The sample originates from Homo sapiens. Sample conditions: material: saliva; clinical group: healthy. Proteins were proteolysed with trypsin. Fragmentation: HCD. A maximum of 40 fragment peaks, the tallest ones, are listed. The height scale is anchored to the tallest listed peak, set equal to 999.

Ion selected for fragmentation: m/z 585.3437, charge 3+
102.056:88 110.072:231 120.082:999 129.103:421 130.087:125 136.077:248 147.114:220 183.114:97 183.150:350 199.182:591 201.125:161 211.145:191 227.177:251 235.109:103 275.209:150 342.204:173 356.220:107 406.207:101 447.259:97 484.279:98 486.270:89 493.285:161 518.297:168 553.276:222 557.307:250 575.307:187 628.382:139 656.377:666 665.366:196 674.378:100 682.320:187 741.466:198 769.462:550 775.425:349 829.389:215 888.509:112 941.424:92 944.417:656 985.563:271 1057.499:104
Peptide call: LRTDAVLPLTVAEVQ[+0.9840]K
Est. probability: 99%
Mods: deamidation on Q15; Formula: C78H136N20O25; Theoretical neutral mass: 1752.9986 Da; Mass error: +6.1 ppm; Bond coverage: 9 of 15; From protein: Mesothelin (MSLN, Q13421); Neutral mass: 1753.009 Da; Order taken from the database: L1-D4, A12-Q15
Peak assignments:
147.11  y1
575.31  y5
674.38  y6
775.43  y7
888.51  y8
985.56  y9
493.29  y9^2+
486.27  b4
557.31  b5
656.38  b6
769.46  b7
129.10  y1-18
130.09  y1-17
484.28  y9-18^2+
628.38  a6
741.47  a7
102.06  imm. E